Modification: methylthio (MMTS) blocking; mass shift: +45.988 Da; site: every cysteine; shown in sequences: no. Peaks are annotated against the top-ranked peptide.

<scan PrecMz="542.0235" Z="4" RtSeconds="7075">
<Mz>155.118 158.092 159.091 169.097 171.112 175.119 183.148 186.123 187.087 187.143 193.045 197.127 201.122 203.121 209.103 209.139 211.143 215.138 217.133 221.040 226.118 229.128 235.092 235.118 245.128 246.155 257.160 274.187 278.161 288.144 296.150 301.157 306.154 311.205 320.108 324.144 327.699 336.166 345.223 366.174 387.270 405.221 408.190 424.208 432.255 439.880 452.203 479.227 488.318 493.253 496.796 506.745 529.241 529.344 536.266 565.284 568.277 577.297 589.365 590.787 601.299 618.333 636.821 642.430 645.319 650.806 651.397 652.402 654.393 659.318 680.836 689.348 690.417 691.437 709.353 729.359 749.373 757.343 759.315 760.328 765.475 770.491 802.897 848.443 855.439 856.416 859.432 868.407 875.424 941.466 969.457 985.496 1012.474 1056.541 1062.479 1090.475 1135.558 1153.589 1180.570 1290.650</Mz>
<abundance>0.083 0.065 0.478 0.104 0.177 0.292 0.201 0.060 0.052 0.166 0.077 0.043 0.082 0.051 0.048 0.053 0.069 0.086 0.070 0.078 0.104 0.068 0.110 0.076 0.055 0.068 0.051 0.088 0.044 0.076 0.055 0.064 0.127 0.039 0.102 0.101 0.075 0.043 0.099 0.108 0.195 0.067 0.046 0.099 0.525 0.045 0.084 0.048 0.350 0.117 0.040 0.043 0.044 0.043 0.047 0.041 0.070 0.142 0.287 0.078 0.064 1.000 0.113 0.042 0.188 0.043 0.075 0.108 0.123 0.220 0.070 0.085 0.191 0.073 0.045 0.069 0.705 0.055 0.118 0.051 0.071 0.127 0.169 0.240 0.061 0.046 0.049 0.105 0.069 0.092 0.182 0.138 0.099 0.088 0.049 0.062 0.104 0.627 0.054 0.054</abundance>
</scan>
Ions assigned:
ion	m/z
y1-NH3	158.092
immonium W	159.091
PA internal	169.097
VA internal	171.112
y1	175.119
AC-CO internal	193.045
AH internal	209.103
b2-NH3	211.143
AC internal	221.040
y2-NH3	229.128
HP internal	235.118
y2	246.155
WH-CO internal	296.150
y5-NH3++	301.157
HPA internal	306.154
VAC internal	320.108
WH internal	324.144
y3	345.223
PAHV internal	405.221
y4	432.255
b12+++	439.880
GAWH internal	452.203
y8++	493.253
b9++	506.745
PAHVM internal	536.266
y10++	577.297
b11++	590.787
y5	618.333
y11-H2O++	636.821
b12-NH3++	650.806
b12++	659.318
b7	689.348
y6	749.373
y14++	802.897
y7	848.443
y15++	859.432
b8	875.424
y17++	969.457
y8	985.496
b9	1012.474
y9	1056.541
y10	1153.589
b11	1180.570
y11	1290.650
Sequences that fit: {"KVACIGAWHPAHVMWSVAR": 0.99}
Modified residues: only the fixed ones
Formula: C98H149N29O21S3
Precursor error: +0.2 ppm
Intensity explained: 59%
Bond coverage: 15 of 18
Order not fixed by the main ion series: K1-V2, A3-C4, G6-A7

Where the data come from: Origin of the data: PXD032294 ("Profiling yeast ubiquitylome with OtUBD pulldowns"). The sample originates from Saccharomyces cerevisiae. The sample: material: whole cell lysate, affinity pulldown eluate; medium: YPD; time: mid-exponential phase. Proteins were proteolysed with trypsin. The instrument in this experiment was Q Exactive.